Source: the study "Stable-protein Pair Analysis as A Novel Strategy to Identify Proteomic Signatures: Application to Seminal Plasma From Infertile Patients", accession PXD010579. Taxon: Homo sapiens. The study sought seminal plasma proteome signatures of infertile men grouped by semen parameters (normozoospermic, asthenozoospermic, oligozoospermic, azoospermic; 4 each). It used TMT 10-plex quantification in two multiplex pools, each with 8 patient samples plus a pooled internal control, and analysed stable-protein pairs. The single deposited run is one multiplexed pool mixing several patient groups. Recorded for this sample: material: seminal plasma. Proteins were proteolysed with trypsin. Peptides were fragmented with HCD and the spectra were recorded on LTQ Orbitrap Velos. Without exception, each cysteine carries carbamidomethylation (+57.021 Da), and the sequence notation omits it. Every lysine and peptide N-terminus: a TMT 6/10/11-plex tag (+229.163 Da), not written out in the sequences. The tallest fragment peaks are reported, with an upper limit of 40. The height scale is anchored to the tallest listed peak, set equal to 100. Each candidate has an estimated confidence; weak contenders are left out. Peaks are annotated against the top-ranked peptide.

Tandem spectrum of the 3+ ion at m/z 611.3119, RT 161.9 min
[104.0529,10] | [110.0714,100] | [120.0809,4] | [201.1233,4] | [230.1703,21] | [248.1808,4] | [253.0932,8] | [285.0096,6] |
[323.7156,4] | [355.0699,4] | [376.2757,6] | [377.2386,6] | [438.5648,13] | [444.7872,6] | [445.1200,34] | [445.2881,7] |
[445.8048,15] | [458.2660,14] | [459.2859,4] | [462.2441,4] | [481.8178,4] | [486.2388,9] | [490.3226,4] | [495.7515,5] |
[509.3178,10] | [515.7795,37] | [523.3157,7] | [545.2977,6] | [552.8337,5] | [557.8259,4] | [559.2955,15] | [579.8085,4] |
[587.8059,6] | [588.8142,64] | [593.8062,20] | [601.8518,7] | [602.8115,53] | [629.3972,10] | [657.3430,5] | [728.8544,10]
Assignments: b(1) +F 377.2386; b(2) +L 490.3226; b(3)(2+) +R 323.7156; b(6)(2+) +PGD 458.2660; b(7)(2+) +D 515.7795; b(8)(2+) +S 559.2955; b(9)(2+) +S 602.8115; b(11)(2+) +HD 728.8544; b(3)-NH3 629.3972; b(9)-H2O(2+) 593.8062; int(HD) 253.0932; Imm-M 104.0529; Imm-H 110.0714; Imm-F 120.0809; tag ion 230.1703
Best match: FLRPGDDSSHDLML
Conf.: secure
Modifications: only the fixed ones | Elemental formula: C77[13C]4H127N20[15N]O25S | Calculated monoisotopic mass: 1830.9137 Da | Precursor error: +0.1 ppm | Explained intensity: 56% | Backbone bonds with an ion: 8 of 13 | Protein match: Prostate-specific antigen (KLK3, P07288) | Taxon: Homo sapiens | Measured neutral mass: 1830.914 Da | Order taken from the database: P4-D6, H10-D11, L12-L14